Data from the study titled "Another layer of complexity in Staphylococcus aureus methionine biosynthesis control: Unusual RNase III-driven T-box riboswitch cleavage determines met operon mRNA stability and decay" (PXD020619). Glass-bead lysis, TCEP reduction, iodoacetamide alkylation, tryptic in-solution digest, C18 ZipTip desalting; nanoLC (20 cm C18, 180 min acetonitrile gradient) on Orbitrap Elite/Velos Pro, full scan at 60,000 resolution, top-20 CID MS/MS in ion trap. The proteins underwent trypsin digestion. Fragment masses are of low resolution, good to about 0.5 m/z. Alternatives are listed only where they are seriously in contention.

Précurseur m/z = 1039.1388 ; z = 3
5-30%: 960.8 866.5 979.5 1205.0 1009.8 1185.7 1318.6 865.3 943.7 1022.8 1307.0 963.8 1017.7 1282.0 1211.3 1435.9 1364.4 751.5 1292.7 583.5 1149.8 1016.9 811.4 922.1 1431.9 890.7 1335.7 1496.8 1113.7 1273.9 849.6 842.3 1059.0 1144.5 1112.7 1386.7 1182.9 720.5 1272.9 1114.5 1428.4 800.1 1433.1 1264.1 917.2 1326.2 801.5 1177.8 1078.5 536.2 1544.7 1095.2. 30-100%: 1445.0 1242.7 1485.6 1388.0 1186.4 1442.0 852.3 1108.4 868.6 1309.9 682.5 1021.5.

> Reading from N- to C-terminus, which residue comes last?
K, lysine.

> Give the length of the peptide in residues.
Peptide length = 26 residues.

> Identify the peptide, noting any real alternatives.
HDVSNEESYQELLDFSNELDSQFELK (very high)

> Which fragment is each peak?
b25^2+ at 1485.6, y9 at 1108.4, y11 at 1309.9, b6 at 682.5, y7 at 866.5, y8 at 979.5, b11 at 1318.6, b23^2+ at 1364.4, y6 at 751.5, y11-NH3 at 1292.7, b7 at 811.4, b20^2+ at 1182.9, y4 or b5-NH3 at 536.2, b13 at 1544.7

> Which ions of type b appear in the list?
b6, b7, b11, b13, b20, b23 and b25.